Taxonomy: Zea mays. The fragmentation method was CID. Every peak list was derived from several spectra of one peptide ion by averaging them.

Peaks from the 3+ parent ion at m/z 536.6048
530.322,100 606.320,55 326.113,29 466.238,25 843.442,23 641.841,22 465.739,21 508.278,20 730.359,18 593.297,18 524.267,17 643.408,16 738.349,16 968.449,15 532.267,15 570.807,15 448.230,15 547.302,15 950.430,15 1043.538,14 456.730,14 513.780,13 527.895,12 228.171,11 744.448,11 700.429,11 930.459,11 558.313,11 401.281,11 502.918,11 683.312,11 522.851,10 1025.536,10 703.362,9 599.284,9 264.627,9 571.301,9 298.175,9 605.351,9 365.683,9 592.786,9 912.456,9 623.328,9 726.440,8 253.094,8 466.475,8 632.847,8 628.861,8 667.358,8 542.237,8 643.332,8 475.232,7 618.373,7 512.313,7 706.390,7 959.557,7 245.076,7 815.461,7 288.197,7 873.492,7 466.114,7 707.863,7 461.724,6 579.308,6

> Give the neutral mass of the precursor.
Evaluating 3 × (m/z − 1.00728) gives 1606.793 Da.

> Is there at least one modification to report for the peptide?
Yep: carbamidomethylation on C13.

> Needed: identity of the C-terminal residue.
Residue: phenylalanine (F).

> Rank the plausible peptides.
* DHILNHLSIPAAC(+57.02)F: 0.99

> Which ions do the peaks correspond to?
[(253.094, "b2"), (298.175, "int(SIP)"), (326.113, "y2"), (365.683, "b6(2+)"), (456.730, "b8-H2O(2+)"), (465.739, "b8(2+)"), (466.238, "b8(2+) 13C"), (513.780, "b9-NH3(2+)"), (570.807, "b10(2+)"), (571.301, "b10(2+) 13C"), (593.297, "b5"), (606.320, "b11(2+)"), (632.847, "b12-H2O(2+)"), (641.841, "b12(2+)"), (730.359, "b6"), (738.349, "y13-NH3(2+)"), (843.442, "b7"), (912.456, "b8-H2O"), (930.459, "b8"), (1025.536, "b9-H2O"), (1043.538, "b9")]